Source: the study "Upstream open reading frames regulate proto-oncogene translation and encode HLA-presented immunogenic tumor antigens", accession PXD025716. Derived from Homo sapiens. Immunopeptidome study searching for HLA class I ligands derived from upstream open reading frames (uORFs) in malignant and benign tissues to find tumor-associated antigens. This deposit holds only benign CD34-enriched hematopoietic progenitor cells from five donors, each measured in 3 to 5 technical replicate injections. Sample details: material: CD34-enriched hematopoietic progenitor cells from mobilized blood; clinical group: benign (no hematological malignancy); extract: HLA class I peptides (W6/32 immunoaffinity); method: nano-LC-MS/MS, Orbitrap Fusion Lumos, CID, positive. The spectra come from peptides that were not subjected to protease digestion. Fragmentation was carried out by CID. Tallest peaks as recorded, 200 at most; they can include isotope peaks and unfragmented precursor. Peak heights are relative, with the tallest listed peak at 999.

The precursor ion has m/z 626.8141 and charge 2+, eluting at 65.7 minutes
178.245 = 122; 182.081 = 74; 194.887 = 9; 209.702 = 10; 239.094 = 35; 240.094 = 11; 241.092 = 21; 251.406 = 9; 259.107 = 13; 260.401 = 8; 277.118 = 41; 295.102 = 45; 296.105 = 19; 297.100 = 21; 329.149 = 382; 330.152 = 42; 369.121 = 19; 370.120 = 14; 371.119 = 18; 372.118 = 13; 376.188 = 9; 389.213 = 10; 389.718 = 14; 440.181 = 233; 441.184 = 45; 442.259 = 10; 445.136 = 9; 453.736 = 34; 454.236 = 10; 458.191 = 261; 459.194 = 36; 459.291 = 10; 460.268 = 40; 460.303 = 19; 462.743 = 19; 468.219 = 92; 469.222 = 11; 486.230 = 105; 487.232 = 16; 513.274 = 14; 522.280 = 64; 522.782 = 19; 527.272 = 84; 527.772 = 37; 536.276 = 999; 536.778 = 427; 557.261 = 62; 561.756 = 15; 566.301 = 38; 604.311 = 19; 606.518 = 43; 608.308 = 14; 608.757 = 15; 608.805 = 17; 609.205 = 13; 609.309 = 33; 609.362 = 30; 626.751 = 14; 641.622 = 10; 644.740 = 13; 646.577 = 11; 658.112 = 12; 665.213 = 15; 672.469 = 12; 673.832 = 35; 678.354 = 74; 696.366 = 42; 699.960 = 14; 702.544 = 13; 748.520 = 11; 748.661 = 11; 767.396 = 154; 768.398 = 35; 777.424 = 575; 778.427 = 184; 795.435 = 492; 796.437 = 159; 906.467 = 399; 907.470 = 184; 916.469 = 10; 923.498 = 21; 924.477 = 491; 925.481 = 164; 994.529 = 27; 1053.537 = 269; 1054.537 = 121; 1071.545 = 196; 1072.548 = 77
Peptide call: EEARPLVEFY
Posterior probability: 0.99
Mods: none
Formula: C58H85N13O18
Monoisotopic mass: 1251.6136 Da
Precursor mass error: +0.1 ppm
Share of listed intensity explained: 87%
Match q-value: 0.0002
Species: Homo sapiens
Measured neutral mass: 1251.614 Da
Order not shown by the fragments: P5-L6
Matched peaks: y1 at 182.081, y2 at 329.149, y3 at 458.191, y4 at 557.261, y6 at 767.396, y7 at 923.498, y8 at 994.529, b4 at 486.230, b6 at 696.366, b7 at 795.435, b8 at 924.477, b8^2 at 462.743, b9 at 1071.545, b9^2 at 536.276, y3-H2O at 440.181, b4-H2O at 468.219, b6-H2O at 678.354, b7-H2O at 777.424, b7-H2O^2 at 389.213, b8-H2O at 906.467, b8-H2O^2 at 453.736, b9-H2O at 1053.537, b9-H2O^2 at 527.272, int EF-H2O at 259.107, int EF at 277.118, int VEF at 376.188, int EARP at 454.236, y2 iso1 at 330.152, y3-H2O iso1 at 441.184, y3 iso1 at 459.194, b4-H2O iso1 at 469.222, b4 iso1 at 487.232, b9-H2O^2 iso1 at 527.772, b9^2 iso1 at 536.778, y6 iso1 at 768.398, b7-H2O iso1 at 778.427, b7 iso1 at 796.437, b8-H2O iso1 at 907.470, b8 iso1 at 925.481, b9-H2O iso1 at 1054.537, b9 iso1 at 1072.548